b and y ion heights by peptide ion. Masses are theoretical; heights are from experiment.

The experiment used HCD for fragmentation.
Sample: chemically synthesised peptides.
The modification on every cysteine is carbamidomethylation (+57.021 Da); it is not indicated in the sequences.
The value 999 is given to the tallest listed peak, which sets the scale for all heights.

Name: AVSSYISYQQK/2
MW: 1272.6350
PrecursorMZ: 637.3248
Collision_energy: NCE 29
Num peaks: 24
147.113 55 y1
171.113 605 b2
258.145 234 b3
275.171 127 y2
327.166 156 y5^2
345.177 35 b4
383.708 9 y6^2
403.230 130 y3
465.240 34 y7^2
508.240 54 b5
508.756 6 y8^2
552.272 5 y9^2
566.293 251 y4
601.806 4 y10^2
621.324 25 b6
653.325 999 y5
708.356 7 b7
766.409 719 y6
929.473 316 y7
999.478 15 b9
1016.505 259 y8
1103.537 871 y9
1127.537 3 b10
1202.605 7 y10

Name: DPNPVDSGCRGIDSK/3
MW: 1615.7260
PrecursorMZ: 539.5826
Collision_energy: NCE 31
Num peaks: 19
147.113 108 y1
213.087 157 b2
234.145 513 y2
327.130 82 b3
349.172 28 y3
418.208 36 y7^2
446.719 45 y8^2
490.235 174 y9^2
519.277 15 y5
523.251 11 b5
547.748 224 y10^2
597.283 140 y11^2
634.788 23 b12^2
645.809 999 y12^2
702.830 181 y13^2
892.431 19 y8
979.463 39 y9
1094.490 82 y10
1193.558 14 y11

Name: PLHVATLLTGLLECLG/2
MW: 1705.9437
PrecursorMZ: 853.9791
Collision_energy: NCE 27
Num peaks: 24
189.123 271 y2
211.144 227 b2
348.203 95 b3
349.154 548 y3
447.271 191 b4
478.197 114 y4
502.300 398 b10^2
518.309 187 b5
558.842 757 b11^2
591.281 175 y5
615.384 429 b12^2
619.356 198 b6
679.906 427 b13^2
732.440 460 b7
759.921 349 b14^2
816.463 214 b15^2
845.524 681 b8
862.434 106 y8
946.572 330 b9
1003.594 579 b10
1116.678 999 b11
1229.762 499 b12
1358.804 569 b13
1518.835 78 b14

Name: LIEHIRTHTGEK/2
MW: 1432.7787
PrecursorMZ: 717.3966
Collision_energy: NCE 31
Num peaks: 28
147.113 168 y1
227.175 313 b2
276.155 100 y2
333.177 387 y3
356.218 51 b3
434.225 588 y4
493.277 286 b4
500.788 83 b8^2
539.791 830 y9^2
551.312 91 b9^2
571.283 137 y5
579.823 188 b10^2
604.313 999 y10^2
606.361 200 b5
644.344 977 b11^2
660.855 372 y11^2
672.331 137 y6
762.462 151 b6
828.432 446 y7
863.510 86 b7
941.516 327 y8
1000.569 365 b8
1078.575 258 y9
1101.616 97 b9
1158.638 77 b10
1207.618 411 y10
1287.680 100 b11
1320.702 18 y11

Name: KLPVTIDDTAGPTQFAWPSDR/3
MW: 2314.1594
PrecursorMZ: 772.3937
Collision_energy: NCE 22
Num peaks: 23
175.119 63 y1
237.619 29 y4^2
242.186 147 b2
330.659 107 y5^2
377.178 34 y3
474.231 999 y4
602.791 184 y10^2
631.302 178 y11^2
655.354 50 b13^2
660.310 518 y5
719.383 173 b14^2
731.347 439 y6
792.917 121 b15^2
828.436 183 b16^2
878.416 372 y7
921.475 168 b17^2
1006.474 70 y8
1037.497 101 y19^2
1054.578 132 b10
1107.522 47 y9
1111.599 134 b11
1204.575 55 y10
1261.596 59 y11

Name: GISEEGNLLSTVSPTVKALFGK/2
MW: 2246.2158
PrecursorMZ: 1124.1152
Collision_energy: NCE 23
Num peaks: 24
204.134 136 y2
351.203 278 y3
464.287 101 y4
535.324 162 y5
663.419 223 y6
800.378 341 b8
866.504 309 y17^2
913.463 267 b9
931.025 203 y18^2
949.017 97 b19^2
960.588 481 y9
995.546 155 y19^2
1000.495 184 b10
1022.552 135 b20^2
1039.062 447 y20^2
1047.620 943 y10
1146.688 250 y11
1200.611 161 b12
1247.736 522 y12
1287.643 147 b13
1334.768 999 y13
1447.852 513 y14
1560.936 168 y15
1897.028 125 b19

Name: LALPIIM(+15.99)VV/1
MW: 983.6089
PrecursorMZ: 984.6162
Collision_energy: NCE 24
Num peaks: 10
298.213 45 b3
364.190 94 y3
395.265 108 b4
477.274 224 y4
508.349 365 b5
621.433 259 b6
687.411 999 y6
768.469 206 b7
800.495 109 y7
867.537 147 b8

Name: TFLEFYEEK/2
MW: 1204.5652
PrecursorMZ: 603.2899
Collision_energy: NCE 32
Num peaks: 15
147.113 63 y1
249.123 923 b2
276.155 194 y2
358.169 4 y5^2
362.207 88 b3
405.198 154 y3
479.232 13 y7^2
491.250 30 b4
552.766 2 y8^2
568.261 265 y4
715.330 480 y5
801.382 3 b6
844.372 562 y6
957.456 999 y7
1104.525 52 y8

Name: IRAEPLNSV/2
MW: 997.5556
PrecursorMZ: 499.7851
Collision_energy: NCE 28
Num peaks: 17
118.086 140 y1
205.118 585 y2
235.640 8 b4^2
270.192 41 b2
284.166 238 b5^2
319.161 87 y3
340.708 55 b6^2
341.230 17 b3
397.730 234 b7^2
432.245 156 y4
441.246 288 b8^2
470.272 625 b4
529.298 96 y5
567.325 223 b5
680.409 999 b6
794.452 910 b7
881.484 191 b8